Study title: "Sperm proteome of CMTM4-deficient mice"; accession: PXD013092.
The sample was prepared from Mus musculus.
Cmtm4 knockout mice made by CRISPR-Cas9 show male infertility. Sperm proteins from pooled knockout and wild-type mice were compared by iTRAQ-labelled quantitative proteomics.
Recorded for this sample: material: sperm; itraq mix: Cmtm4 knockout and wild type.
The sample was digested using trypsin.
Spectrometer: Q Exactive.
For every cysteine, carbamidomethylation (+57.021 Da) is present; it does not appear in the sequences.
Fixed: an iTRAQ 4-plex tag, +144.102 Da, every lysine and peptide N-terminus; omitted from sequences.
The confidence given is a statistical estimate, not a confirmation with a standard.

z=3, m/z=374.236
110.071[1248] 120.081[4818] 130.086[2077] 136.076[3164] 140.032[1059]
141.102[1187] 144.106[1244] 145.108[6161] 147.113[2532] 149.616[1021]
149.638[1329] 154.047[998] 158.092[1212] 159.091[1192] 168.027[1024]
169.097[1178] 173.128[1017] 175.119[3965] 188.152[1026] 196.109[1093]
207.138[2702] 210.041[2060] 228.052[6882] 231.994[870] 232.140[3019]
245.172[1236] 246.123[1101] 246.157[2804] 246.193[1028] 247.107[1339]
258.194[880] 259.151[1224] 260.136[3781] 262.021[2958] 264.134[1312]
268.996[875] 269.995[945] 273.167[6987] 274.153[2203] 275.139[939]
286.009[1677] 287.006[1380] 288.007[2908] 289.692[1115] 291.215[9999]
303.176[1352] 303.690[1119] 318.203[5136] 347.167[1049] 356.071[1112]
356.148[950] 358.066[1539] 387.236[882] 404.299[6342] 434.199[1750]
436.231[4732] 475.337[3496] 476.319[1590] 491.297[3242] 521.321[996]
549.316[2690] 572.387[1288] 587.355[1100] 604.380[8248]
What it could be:
1) QYLPALK	confident
PTMs: only the fixed ones
Elemental formula: C48[13C]6H89N11[15N]2O12
Theoretical neutral mass: 1119.6896 Da
Share of listed intensity explained: 32%
Bonds covered: 6 of 6
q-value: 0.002
Order taken from the database: none
Interpreted peaks: 136.08 immonium Y | 145.11 cleaved tag | 245.17 a1 | 273.17 b1 | 291.22 y1 | 404.30 y2 | 436.23 b2 | 475.34 y3 | 521.32 a3 | 549.32 b3 | 572.39 y4